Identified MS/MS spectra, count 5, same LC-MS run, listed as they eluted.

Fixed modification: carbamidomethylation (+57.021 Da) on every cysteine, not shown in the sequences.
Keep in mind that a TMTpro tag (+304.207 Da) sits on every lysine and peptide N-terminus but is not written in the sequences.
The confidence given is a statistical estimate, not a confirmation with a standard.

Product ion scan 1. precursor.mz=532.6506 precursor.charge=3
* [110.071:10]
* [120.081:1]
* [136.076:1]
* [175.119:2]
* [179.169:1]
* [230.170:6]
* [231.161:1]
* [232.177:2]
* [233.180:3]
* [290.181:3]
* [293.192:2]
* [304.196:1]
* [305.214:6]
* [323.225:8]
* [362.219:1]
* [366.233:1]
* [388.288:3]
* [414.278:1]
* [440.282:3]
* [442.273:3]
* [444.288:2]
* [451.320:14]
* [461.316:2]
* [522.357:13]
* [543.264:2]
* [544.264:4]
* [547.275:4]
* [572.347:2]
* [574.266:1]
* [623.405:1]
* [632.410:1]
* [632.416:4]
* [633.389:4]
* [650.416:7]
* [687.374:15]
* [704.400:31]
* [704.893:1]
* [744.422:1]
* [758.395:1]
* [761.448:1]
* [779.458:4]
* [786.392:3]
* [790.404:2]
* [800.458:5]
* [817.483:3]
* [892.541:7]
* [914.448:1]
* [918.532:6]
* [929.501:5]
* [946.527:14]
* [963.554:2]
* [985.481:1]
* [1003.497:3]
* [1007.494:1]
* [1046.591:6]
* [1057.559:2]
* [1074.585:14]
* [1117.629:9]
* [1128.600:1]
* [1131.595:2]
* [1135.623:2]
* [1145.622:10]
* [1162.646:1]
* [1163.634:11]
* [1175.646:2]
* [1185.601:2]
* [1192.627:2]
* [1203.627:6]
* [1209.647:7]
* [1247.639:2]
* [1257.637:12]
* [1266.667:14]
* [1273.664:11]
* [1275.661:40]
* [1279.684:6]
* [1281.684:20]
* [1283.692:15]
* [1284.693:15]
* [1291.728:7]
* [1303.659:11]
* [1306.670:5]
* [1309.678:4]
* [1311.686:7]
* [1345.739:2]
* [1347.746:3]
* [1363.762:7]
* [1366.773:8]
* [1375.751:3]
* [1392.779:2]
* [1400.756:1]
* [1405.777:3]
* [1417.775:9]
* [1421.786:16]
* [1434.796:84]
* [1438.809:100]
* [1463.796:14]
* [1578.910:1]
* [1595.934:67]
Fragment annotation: 231.161 is b1++, 305.214 is cleaved tag, 451.320 is y1, 461.316 is b1, 522.357 is y2, 572.347 is b2-NH3, 633.389 is y3-NH3, 650.416 is y3, 687.374 is b3-NH3, 704.400 is b3, 761.448 is y4-H2O, 779.458 is y4, 800.458 is b4-NH3, 817.483 is b4, 892.541 is y5, 918.532 is a5, 929.501 is b5-NH3, 946.527 is b5, 1046.591 is a6, 1057.559 is b6-NH3, 1074.585 is b6, 1117.629 is a7, 1128.600 is b7-NH3, 1135.623 is y7, 1145.622 is b7, 1595.934 is parent
Peptide call: RQDLEQAK (0.99)
Chemical formula: C56[13C]14H120N16[15N]4O21
Mass error: +0.7 ppm
Matched intensity: 32%

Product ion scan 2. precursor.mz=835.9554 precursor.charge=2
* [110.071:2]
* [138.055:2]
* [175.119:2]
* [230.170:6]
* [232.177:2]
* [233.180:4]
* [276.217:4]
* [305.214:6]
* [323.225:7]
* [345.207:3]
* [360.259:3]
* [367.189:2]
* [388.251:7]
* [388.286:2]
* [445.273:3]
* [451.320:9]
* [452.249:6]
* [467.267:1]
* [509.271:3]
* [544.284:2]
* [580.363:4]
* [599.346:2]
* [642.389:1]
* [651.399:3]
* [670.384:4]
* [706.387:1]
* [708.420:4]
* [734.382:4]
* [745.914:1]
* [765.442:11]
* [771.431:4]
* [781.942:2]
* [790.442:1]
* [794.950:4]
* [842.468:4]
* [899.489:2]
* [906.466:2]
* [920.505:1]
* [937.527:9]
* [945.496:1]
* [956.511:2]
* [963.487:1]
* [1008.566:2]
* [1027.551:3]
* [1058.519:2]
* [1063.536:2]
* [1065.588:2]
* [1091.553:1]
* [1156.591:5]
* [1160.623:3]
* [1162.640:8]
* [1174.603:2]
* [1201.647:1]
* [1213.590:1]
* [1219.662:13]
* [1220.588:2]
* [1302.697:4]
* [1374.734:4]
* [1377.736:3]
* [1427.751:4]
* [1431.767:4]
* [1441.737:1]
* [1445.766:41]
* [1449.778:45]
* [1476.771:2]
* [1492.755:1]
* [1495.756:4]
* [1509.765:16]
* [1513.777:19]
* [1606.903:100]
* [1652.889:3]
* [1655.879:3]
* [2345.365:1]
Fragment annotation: 305.214 is cleaved tag, 445.273 is b2-CH4SO, 451.320 is y1, 452.249 is b1, 509.271 is b2, 580.363 is y2, 599.346 is b4-CH4SO, 651.399 is y3, 670.384 is b5-CH4SO, 706.387 is a5, 708.420 is y4, 734.382 is b5, 765.442 is y5, 771.431 is b6-CH4SO, 842.468 is b7-CH4SO, 899.489 is b8-CH4SO, 906.466 is b7, 920.505 is y7-NH3, 937.527 is y7, 956.511 is b9-CH4SO, 963.487 is b8, 1008.566 is y8, 1027.551 is b10-CH4SO, 1065.588 is y9, 1091.553 is b10, 1156.591 is b11-CH4SO, 1162.640 is y10, 1201.647 is y11-H2O, 1219.662 is y11, 1220.588 is b11
Peptide call: M(ox)GPGATAGGAEK (0.99)
Chemical formula: C58[13C]14H121N15[15N]4O23S
Mass error: +0.5 ppm
Matched intensity: 28%

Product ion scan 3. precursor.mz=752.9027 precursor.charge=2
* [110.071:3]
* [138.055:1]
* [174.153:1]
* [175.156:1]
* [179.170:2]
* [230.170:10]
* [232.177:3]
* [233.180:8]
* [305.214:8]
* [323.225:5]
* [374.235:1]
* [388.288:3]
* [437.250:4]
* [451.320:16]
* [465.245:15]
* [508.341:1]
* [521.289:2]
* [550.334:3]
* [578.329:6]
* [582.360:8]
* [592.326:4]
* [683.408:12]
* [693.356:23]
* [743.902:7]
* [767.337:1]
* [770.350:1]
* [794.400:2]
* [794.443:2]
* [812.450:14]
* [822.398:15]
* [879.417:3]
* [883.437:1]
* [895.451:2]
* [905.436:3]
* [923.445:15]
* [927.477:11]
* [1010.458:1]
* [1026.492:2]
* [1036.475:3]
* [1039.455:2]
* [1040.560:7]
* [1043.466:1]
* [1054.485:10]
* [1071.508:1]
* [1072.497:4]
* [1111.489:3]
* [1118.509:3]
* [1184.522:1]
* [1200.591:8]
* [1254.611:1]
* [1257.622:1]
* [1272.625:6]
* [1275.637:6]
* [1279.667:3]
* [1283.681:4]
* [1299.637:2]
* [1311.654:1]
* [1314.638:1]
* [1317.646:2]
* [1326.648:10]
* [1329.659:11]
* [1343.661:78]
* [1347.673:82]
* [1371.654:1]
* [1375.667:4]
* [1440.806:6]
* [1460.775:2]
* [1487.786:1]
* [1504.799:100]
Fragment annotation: 305.214 is cleaved tag, 437.250 is a1, 451.320 is y1, 465.245 is b1, 550.334 is a2, 578.329 is b2, 582.360 is y2, 683.408 is y3, 693.356 is b3, 743.902 is parent-H2O++, 794.400 is a4, 794.443 is y4-H2O, 812.450 is y4, 822.398 is b4, 895.451 is a5, 905.436 is b5-H2O, 923.445 is b5, 927.477 is y5, 1026.492 is a6, 1036.475 is b6-H2O, 1040.560 is y6, 1054.485 is b6, 1504.799 is parent
Peptide call: CIDETMK (0.99)
Chemical formula: C51[13C]14H111N11[15N]4O20S2
Mass error: -0.9 ppm
Matched intensity: 49%

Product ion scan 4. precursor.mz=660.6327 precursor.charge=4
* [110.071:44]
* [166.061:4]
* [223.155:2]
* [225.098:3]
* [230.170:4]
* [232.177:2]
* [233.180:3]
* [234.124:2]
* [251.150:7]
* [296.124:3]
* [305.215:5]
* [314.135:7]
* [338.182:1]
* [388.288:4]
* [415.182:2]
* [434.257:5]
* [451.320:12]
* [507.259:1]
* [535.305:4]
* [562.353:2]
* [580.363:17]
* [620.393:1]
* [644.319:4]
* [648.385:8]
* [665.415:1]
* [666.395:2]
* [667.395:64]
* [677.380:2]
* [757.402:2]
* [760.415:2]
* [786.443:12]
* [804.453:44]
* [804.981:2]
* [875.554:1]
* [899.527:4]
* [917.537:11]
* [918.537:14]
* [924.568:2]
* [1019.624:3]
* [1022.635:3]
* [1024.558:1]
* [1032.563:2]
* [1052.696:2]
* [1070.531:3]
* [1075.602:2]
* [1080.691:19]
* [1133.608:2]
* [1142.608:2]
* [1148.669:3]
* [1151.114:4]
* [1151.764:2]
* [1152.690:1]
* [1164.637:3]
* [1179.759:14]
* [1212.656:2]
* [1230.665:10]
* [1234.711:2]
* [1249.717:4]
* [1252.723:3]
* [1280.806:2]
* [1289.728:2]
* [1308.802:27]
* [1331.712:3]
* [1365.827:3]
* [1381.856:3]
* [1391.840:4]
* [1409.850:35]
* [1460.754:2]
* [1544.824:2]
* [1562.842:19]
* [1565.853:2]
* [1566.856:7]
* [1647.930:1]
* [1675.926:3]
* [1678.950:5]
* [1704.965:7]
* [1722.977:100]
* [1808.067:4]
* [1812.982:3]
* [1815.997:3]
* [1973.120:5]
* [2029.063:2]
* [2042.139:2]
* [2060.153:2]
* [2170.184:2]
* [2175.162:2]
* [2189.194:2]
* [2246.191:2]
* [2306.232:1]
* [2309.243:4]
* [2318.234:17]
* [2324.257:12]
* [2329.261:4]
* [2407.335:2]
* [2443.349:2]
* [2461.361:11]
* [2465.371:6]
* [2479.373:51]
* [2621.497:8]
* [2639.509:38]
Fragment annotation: 110.071 is immonium H, 223.155 is int. IH-CO, 225.098 is int. HS, 251.150 is int. IH, 296.124 is int. PTD-H2O, 305.215 is cleaved tag, 314.135 is int. PTD, 338.182 is int. IHS, 415.182 is int. TPTD, 434.257 is b1, 451.320 is y1, 535.305 is b2, 562.353 is y2-H2O, 580.363 is y2, 620.393 is a3, 648.385 is b3, 667.395 is y3, 786.443 is y4-H2O, 804.453 is y4, 899.527 is y5-H2O, 917.537 is y5, 918.537 is b11++, 1032.563 is y6, 1052.696 is a4, 1080.691 is b4, 1133.608 is y7, 1151.764 is a5, 1179.759 is b5, 1212.656 is y8-H2O, 1230.665 is y8, 1280.806 is a6, 1308.802 is b6, 1331.712 is y9, 1381.856 is a7, 1391.840 is b7-H2O, 1409.850 is b7, 1460.754 is y10, 1704.965 is b10-H2O, 1722.977 is b10, 1973.120 is b12, 2042.139 is b13-H2O, 2060.153 is b13, 2189.194 is b14, 2639.509 is parent
Peptide call: ETIKVETPTDIHSEK (0.99)
Chemical formula: C98[13C]21H198N22[15N]6O37
Mass error: +0.7 ppm
Matched intensity: 69%

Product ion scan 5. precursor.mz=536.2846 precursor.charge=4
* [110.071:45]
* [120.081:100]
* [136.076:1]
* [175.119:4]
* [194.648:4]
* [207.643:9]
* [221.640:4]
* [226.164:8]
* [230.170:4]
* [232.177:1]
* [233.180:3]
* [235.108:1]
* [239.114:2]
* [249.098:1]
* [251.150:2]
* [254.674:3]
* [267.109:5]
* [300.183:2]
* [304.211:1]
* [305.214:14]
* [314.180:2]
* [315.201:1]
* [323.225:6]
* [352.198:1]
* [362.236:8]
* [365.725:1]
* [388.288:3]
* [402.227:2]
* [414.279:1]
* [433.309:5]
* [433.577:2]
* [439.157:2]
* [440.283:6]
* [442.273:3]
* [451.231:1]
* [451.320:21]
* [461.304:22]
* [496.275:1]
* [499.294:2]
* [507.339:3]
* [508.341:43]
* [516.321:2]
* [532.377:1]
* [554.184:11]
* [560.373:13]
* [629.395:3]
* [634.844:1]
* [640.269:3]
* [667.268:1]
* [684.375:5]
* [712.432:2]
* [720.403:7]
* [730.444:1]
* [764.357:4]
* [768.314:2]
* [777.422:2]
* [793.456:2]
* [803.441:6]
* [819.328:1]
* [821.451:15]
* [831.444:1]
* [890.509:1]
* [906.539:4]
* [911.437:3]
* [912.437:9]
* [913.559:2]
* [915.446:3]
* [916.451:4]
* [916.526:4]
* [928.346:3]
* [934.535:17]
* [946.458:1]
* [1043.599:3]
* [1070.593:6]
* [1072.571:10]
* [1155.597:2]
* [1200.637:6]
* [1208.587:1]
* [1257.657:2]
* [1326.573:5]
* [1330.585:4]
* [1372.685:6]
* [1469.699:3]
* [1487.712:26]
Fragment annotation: 110.071 is immonium H, 120.081 is immonium F, 226.164 is y1++, 239.114 is int. HE-CO, 249.098 is int. HE-H2O, 251.150 is int. LH, 254.674 is y2++, 267.109 is int. HE, 305.214 is cleaved tag, 352.198 is int. TLH, 362.236 is b1, 433.309 is a2, 439.157 is int. HEGD, 451.320 is y1, 461.304 is b2, 508.341 is y2, 532.377 is a3, 560.373 is b3, 720.403 is b4, 793.456 is a5, 803.441 is b5-H2O, 821.451 is b5, 906.539 is a6, 916.526 is b6-H2O, 934.535 is b6, 1200.637 is b8, 1208.587 is y8, 1257.657 is b9, 1372.685 is b10, 1469.699 is b11-H2O, 1487.712 is b11
Peptide call: GVVCTLHEGDDFGK (0.99)
Chemical formula: C81[13C]14H150N20[15N]4O29S
Mass error: +1.0 ppm
Matched intensity: 71%

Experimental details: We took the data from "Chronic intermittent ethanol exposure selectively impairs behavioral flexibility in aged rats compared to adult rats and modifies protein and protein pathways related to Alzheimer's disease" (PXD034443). Material from Rattus norvegicus was analysed. The sample: material: hippocampus; time: aged (70 weeks old at start); tmt mix: ethanol gavage and water gavage rats; fraction: 22. Proteins were digested with trypsin. Measured on Q Exactive HF.